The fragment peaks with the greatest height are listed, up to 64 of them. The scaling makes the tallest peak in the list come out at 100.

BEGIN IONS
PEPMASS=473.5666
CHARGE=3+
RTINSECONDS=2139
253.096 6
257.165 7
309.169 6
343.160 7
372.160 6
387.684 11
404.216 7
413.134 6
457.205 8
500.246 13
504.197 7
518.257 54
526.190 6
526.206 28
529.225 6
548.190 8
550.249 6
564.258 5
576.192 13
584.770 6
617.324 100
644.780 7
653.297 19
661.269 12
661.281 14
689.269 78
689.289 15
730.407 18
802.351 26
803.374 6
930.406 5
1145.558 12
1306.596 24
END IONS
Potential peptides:
* IC(+57.02)HDYIVNEQK [0.99]
Modified residues: carbamidomethylation on C2
Elemental formula: C61H95N17O20S
Explained intensity: 68%
Backbone bonds with an ion: 7 of 10
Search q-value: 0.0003
Measured neutral mass: 1417.678 Da
Fragment matches: 404.216 y3; 518.257 y4; 617.324 y5; 309.169 y5^2; 730.407 y6; 1145.558 y9; 653.297 y10^2; 526.206 b4; 689.269 b5; 802.351 b6; 500.246 y4-H2O; 644.780 y10-NH3^2; 343.160 int VNE

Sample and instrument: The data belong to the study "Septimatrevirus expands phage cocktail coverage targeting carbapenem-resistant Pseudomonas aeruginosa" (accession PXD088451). For digestion, trypsin was used. Instrument: timsTOF HT.